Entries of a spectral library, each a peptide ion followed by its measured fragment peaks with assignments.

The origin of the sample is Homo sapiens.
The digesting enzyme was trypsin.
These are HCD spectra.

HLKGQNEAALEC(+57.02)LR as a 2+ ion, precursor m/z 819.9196
• (101.072 2) "immonium Q"
• (110.064 3)
• (110.072 100) "immonium H"
• (120.081 3)
• (129.066 2)
• (129.103 43)
• (136.076 7)
• (138.056 2)
• (138.066 8)
• (141.102 2)
• (147.113 2)
• (168.065 2)
• (175.119 19) "y1"
• (178.134 21)
• (186.088 2) "internal GQ"
• (195.114 2)
• (206.129 6)
• (213.087 3)
• (223.155 92) "a2"
• (226.082 2)
• (234.124 3)
• (242.187 3) "internal LK"
• (251.150 94) "b2"
• (271.177 3) "y2-NH3"
• (288.202 3) "y2"
• (304.162 2)
• (342.181 2)
• (343.226 3)
• (361.235 7) "b3-H2O"
• (379.243 2) "b3"
• (431.205 3) "y3-NH3"
• (436.271 2) "b4"
• (448.234 16) "y3"
• (564.327 3) "b5"
• (577.276 8) "y4"
• (686.339 3) "y12-NH3++"
• (690.357 9) "y5"
• (694.851 33) "y12++"
• (751.391 6) "y13++"
• (755.611 2)
• (761.401 16) "y6"
• (762.394 3)
• (794.401 2)
• (802.391 2)
• (812.413 2)
• (832.431 32) "y7"
• (943.456 4) "y8-H2O"
• (946.381 9)
• (949.481 3) "b9"
• (961.484 12) "y8"
• (962.463 3)
• (1075.521 23) "y9"
• (1186.555 4) "y10-NH3"
• (1203.585 12) "y10"
• (1204.565 6)
• (1243.563 10) "y11-NH3"
• (1260.600 66) "y11"
• (1262.586 9)
• (1316.397 2)
• (1328.634 2)
• (1371.657 5) "y12-NH3"
• (1388.698 59) "y12"
• (1390.677 7)
• (1501.771 3) "y13"
Confidence in the match: 0.99

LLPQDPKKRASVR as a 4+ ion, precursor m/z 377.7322
• (115.087 9)
• (129.052 4)
• (129.103 9)
• (149.023 4)
• (175.119 13) "y1"
• (198.125 6) "internal PQ-CO"
• (199.181 48) "a2"
• (203.054 1)
• (208.954 1)
• (226.119 12) "internal PQ"
• (226.155 3) "internal PK"
• (227.175 10) "b2"
• (244.094 3) "internal QD"
• (280.912 9)
• (284.010 5)
• (284.178 1)
• (298.922 17)
• (303.214 1)
• (314.026 1)
• (314.539 25) "y8+++"
• (324.120 4)
• (341.146 29) "internal PQD"
• (343.000 4)
• (358.730 9) "y6++"
• (358.889 2)
• (389.560 1)
• (389.893 5)
• (416.239 18)
• (421.914 2)
• (422.246 5)
• (422.582 7)
• (422.777 12) "y7++"
• (427.918 100) "y11+++"
• (462.299 4) "y8-H2O++"
• (462.792 9) "y8-NH3++"
• (465.613 1) "y12+++"
• (465.948 1) "y12+++ iso1"
• (471.305 91) "y8++"
• (471.875 1)
• (520.307 5) "y9-NH3++"
• (528.819 34) "y9++"
• (554.319 4)
• (575.828 2)
• (583.843 2) "y10-H2O++"
• (584.336 11) "y10-NH3++"
• (592.847 30) "y10++"
• (641.376 3) "y11++"
• (699.430 4) "y6-NH3"
• (716.451 2) "y6"
• (767.492 5)
• (844.559 1)
• (950.057 1)
• (1131.716 1)
• (1156.679 1)
• (1312.427 1)
Confidence in the match: 0.99

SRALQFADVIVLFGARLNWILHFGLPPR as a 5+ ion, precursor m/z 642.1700
• (110.072 11) "immonium H"
• (120.081 21) "immonium F"
• (129.103 9)
• (147.113 4)
• (159.076 13)
• (185.165 13)
• (187.072 16)
• (187.108 6)
• (213.160 11)
• (215.103 5)
• (244.093 45)
• (284.010 5)
• (315.041 11)
• (315.167 22)
• (328.187 4) "internal DVI"
• (334.141 6) "internal FAD"
• (343.162 28)
• (352.198 7) "b6++"
• (369.224 12) "y3"
• (412.232 12) "y7++"
• (428.261 7) "b4"
• (445.230 6) "b8++"
• (456.244 5)
• (471.989 8)
• (494.766 5) "b9++"
• (496.994 6)
• (507.969 5)
• (539.006 4)
• (539.332 24) "y5"
• (556.320 25) "b5"
• (583.003 7) "y15+++"
• (632.026 20) "y16+++"
• (669.720 22) "y17+++"
• (675.394 5)
• (686.399 26) "y6"
• (697.947 26)
• (698.450 29)
• (702.743 28) "y18+++"
• (703.403 28)
• (704.390 5)
• (733.465 46)
• (733.966 50)
• (740.438 21) "y19+++"
• (774.429 6) "b7"
• (790.007 72)
• (790.509 100)
• (811.802 7) "y21+++"
• (812.138 11) "y21+++ iso1"
• (823.457 16) "y7"
• (840.040 5)
• (840.544 5)
• (868.052 12)
• (868.555 17)
• (874.002 7) "y15++"
• (889.454 44) "b8"
• (924.511 4)
• (936.544 9) "y8"
• (947.534 15) "y16++"
• (988.522 19) "b9"
• (1004.078 15) "y17++"
• (1053.611 11) "y18++"
• (1071.613 5)
• (1101.609 8) "b10"
• (1283.767 6)
Confidence in the match: 0.99